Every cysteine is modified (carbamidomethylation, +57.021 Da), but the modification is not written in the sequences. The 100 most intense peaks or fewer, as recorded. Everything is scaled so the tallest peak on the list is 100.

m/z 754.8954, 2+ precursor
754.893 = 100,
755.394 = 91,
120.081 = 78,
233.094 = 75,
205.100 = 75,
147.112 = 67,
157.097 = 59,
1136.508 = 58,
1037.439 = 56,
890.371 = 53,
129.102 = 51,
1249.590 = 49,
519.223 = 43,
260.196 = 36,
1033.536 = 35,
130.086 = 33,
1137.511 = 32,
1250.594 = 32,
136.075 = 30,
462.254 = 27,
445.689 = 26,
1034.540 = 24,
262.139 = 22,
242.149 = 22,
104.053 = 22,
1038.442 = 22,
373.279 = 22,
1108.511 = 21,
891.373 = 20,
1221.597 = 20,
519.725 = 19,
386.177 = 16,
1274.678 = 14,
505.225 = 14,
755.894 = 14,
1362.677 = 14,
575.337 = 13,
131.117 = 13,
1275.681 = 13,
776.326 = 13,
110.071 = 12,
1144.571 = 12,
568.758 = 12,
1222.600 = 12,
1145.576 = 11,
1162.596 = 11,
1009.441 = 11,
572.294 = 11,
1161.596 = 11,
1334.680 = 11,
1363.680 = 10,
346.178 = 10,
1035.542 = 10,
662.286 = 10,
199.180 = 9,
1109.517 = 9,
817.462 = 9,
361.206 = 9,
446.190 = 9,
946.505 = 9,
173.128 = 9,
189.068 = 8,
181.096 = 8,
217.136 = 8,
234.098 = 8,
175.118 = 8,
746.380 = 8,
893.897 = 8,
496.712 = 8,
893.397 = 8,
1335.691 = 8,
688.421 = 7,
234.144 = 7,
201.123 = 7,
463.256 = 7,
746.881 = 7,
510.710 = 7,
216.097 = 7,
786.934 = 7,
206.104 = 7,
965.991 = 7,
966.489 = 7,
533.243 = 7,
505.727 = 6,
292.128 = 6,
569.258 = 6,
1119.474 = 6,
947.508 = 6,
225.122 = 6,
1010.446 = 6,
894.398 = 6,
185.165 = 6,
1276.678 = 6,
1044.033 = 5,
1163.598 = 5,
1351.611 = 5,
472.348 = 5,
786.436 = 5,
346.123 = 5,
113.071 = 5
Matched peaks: 147.112 y1, 260.196 y2, 373.279 y3, 472.348 y4, 386.177 b3, 533.243 b4, 662.286 b5, 776.326 b6, 890.371 b7, 445.689 b7^2, 1037.439 b8, 519.223 b8^2, 1136.508 b9, 568.758 b9^2, 1249.590 b10, 1362.677 b11, 129.102 y1-H2O, 130.086 y1-NH3, 510.710 b8-NH3^2, 1119.474 b9-NH3, 1009.441 a8, 1108.511 a9, 1221.597 a10, 1334.680 a11, 746.380 precursor-NH3^2, 754.893 precursor^2, 120.081 imm. F, 446.190 b7^2 iso1, 519.725 b8^2 iso1, 569.258 b9^2 iso1, 746.881 precursor-NH3^2 iso1, 755.394 precursor^2 iso1, 755.894 precursor^2 iso2, 891.373 b7 iso1, 1010.446 a8 iso1, 1038.442 b8 iso1, 1109.517 a9 iso1, 1137.511 b9 iso1, 1222.600 a10 iso1, 1250.594 b10 iso1, 1335.691 a11 iso1, 1363.680 b11 iso1
Interpretation: RNDFENNFVLIK
Match probability: 0.99
PTMs: none; Molecular formula: C68H105N19O20; Monoisotopic mass: 1507.7783 Da; Precursor mass error: -1.4 ppm; Explained intensity: 59%; Cleavages seen: 9 of 11; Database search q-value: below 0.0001; From protein: Keratin, type II cytoskeletal 8-like (LOC115583920, A0A671XHD7); Protein's organism: Sparus aurata; Neutral mass: 1507.776 Da

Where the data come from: Source organism: Sparus aurata. The sample: material: skin mucus; treatment: hypoxia. Proteins were cut into peptides with trypsin. Instrument: Q Exactive.